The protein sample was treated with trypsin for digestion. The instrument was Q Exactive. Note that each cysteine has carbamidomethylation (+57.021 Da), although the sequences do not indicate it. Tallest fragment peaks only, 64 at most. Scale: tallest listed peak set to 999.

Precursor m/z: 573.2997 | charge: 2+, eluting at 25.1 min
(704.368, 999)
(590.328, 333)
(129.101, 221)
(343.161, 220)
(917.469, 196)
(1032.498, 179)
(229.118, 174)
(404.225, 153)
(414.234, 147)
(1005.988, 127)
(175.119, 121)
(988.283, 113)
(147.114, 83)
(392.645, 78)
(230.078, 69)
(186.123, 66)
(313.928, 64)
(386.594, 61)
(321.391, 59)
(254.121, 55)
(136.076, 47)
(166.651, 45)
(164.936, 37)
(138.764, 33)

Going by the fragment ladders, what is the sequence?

Precursor at m/z 573.2997 and 2+, hence neutral mass 1144.585 Da.

Take water plus a proton (19.018) as the start and read the y series from the C-terminus:
y1 175.119: +156.101 = R
y3 404.225: +229.106 = a gap that could be Q + T
y5 590.328: +186.103 = a gap that could be S + V
y6 704.368: +114.040 = N
y8 917.469: +213.101 = a gap that could be N + V
y9 1032.498: +115.029 = D
Going from the last y ion to the whole peptide (MH+): 113.09 = L/I

b series, N-terminal end first, starting from the mass of a proton (1.007):
b2 229.118: +228.111 = a gap that could be D + L/I, or E + V, or M + P
b3 343.161: +114.043 = N

Given the precursor mass, the b ion at 343.161 and the y ion at 704.368 break bonds that are 99.07 apart: V

Reading, N- to C-terminus: LDNVN{186.103}{229.106}R (unresolved stretches are given as masses). Any L could be I.

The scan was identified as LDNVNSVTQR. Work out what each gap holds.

SV accounts for the 186.103 gap (calc. 186.100).
TQ accounts for the 229.106 gap (calc. 229.106).
Whole peptide: calculated 1144.584 Da, measured 1144.585.

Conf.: almost certain, 99%
Labelled peaks:
m/z 704.37: y6
m/z 590.33: y5
m/z 343.16: b3
m/z 917.47: y8
m/z 1032.50: y9
m/z 229.12: b2
m/z 404.23: y3
m/z 175.12: y1
m/z 230.08: internal DN